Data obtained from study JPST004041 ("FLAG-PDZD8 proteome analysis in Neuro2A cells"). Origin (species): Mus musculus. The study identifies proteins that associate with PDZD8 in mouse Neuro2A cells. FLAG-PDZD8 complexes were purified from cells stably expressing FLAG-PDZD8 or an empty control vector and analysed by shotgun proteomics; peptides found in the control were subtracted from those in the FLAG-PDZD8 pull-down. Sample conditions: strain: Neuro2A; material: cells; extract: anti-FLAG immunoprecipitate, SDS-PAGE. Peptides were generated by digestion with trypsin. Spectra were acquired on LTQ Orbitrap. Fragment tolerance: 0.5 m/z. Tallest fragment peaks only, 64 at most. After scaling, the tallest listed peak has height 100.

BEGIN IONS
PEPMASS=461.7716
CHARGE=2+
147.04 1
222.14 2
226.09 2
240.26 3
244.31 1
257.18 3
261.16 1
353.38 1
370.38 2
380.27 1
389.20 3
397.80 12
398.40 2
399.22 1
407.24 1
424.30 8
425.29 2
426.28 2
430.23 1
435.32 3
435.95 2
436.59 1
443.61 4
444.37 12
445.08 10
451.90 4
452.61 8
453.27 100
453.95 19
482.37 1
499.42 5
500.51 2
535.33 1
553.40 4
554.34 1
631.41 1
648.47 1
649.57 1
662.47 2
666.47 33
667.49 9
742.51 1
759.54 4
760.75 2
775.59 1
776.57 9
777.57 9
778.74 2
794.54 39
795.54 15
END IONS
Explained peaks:
240.26  b2-17
257.18  b2
397.80  y6^2
424.30  y3
425.29  y3 iso1
452.61  precursor-18^2
499.42  b4
500.51  b4 iso1
553.40  y4
554.34  y4 iso1
662.47  b5
666.47  y5
667.49  y5 iso1
759.54  b6-17
776.57  b6
794.54  y6
795.54  y6 iso1
Rank 1: KKLEYNK (99%)
Precursor error: +0.3 ppm; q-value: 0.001; From protein: Tyrosine-protein kinase JAK1 (Jak1, P52332); Location: 343-349; Taxon: Mus musculus; Observed mass: 921.529 Da